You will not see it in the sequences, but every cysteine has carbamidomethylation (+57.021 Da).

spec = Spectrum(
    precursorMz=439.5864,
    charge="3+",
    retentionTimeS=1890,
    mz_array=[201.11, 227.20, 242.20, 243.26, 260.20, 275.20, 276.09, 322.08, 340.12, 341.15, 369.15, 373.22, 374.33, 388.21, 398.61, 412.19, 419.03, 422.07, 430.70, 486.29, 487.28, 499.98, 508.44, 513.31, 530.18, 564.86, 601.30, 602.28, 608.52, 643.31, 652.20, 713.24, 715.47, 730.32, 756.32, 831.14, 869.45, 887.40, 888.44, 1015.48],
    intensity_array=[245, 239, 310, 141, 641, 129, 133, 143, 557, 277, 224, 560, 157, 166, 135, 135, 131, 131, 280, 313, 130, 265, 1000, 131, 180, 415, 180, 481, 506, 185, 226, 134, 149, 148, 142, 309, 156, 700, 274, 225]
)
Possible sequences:
#1 TSIKGDNDLLLK | 99%
Chemical formula: C57H101N15O20 | Calculated monoisotopic mass: 1315.7347 Da | Cleavages seen: 9 of 11 | Observed mass: 1315.737 Da
Identified fragments:
ion	m/z
y9^2+	508.44
y8	887.40
y2	260.20
y3	373.22
y11^2+	608.52
b6	602.28
y10^2+	564.86
y4	486.29
y2-18	242.20
y8 M+1	888.44
y9	1015.48
y5	601.30
y3 M+1	374.33
y8-18	869.45
y6	715.47
b4-18	412.19

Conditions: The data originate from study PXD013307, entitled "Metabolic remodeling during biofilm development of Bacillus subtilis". Biological source: Bacillus subtilis subsp. subtilis NCIB 3610 = ATCC 6051 = DSM 10. Conditions of this sample: strain: NCIB 3610; material: pellicle biofilm cells; time: 32 h. The peptides result from digestion with trypsin. Method used for fragmentation: HCD. Fragments were measured at unit resolution, so match them within 0.5 m/z.